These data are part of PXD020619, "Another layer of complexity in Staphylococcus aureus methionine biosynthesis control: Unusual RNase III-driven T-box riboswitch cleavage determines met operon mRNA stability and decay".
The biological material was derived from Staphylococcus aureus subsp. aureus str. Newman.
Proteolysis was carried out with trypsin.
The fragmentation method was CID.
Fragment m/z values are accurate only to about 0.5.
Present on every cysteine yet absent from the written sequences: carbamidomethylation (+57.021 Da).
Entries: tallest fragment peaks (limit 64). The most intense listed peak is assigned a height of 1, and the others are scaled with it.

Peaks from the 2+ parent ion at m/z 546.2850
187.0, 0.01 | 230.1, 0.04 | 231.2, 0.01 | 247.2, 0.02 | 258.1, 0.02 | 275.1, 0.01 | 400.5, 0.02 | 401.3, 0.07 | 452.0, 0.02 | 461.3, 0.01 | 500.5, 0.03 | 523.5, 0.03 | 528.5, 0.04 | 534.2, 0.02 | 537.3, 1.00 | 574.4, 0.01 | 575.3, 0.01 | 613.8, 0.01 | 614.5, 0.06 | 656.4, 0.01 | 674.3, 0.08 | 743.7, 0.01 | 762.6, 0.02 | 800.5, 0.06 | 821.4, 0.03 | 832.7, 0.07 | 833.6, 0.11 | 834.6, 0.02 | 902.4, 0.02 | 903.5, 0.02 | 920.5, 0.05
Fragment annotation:
m/z 401.3: y3 +FVK[Label:13C(6)15N(2)]
m/z 500.5: y4 +V
m/z 614.5: y5 +N
m/z 800.5: y7 +GE
m/z 674.3: b6-NH3
m/z 821.4: b7-NH3
m/z 920.5: b8-NH3
m/z 537.3: p-H2O++
Peptide candidates:
* QYGENVFVK[Label:13C(6)15N(2)] - 99%
Modified residues: a heavy SILAC label on K9; Calculated monoisotopic mass: 1090.5539 Da; Precursor mass error: +1.5 ppm; Intensity explained: 71%; Bond coverage: 4 of 8; Protein match: Transaldolase (NWMN_1672, A0A0H3K955); Position in protein: 82-90; Organism: Staphylococcus aureus; Stretches of unproven order: Q1-Y2, G3-E4, F7-K9